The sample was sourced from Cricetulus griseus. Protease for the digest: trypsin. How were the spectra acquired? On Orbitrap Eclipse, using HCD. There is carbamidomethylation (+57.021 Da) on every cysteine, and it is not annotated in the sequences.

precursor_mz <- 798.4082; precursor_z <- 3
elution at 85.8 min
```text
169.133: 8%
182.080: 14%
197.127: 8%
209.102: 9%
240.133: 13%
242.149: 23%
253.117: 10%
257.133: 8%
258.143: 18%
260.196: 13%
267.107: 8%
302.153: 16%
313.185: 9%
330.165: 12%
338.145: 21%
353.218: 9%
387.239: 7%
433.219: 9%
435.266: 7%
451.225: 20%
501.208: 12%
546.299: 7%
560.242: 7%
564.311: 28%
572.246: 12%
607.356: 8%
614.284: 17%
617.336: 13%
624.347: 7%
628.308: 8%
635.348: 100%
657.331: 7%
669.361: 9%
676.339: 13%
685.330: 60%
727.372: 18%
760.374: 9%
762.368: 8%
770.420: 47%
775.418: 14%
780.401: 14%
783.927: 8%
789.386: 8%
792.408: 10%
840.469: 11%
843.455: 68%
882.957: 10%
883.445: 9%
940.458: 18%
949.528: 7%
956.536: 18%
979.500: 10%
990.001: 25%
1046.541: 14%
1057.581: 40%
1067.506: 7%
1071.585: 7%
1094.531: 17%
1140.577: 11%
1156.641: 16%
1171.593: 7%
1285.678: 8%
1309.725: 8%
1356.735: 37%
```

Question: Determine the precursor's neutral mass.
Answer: Using (m/z − 1.00728) × 3, the mass is 2392.203 Da.

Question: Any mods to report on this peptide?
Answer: None to report.

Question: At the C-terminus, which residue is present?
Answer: That is lysine (K).

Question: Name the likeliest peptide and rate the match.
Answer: LGMIVDKIDADKDGFVTEGELK
Certainty: 0.99
Alternative assignments: none in contention

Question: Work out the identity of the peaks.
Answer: y2 260.20; b3 302.15; y6-NH3^2+ 330.17; y6 676.34; b14-H2O^2+ 727.37; y14^2+ 762.37; y7 775.42; precursor-H2O^3+ 792.41; y16^2+ 882.96; y17^2+ 940.46; y9 979.50; y18^2+ 990.00; y19^2+ 1046.54; b20^2+ 1067.51; y10 1094.53; y21^2+ 1140.58; b11 1171.59